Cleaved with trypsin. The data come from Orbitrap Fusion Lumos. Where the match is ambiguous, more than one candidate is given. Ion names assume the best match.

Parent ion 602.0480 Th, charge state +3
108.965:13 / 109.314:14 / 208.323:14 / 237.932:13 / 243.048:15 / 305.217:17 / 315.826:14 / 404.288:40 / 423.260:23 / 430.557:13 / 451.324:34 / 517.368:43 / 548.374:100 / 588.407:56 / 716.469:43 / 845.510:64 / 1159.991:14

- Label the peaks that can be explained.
  y1	451.32
y2	548.37
b1	404.29
b2	517.37
b3	588.41
b4	716.47
b5	845.51
tag ion	305.22

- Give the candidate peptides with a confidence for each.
  (+304.21)-VIAQELANLPK(+304.21), very strong, 99%

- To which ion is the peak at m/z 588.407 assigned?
  You are looking at b3 at m/z 588.407, which corresponds to the first 3 residues (VIA), charge 1+.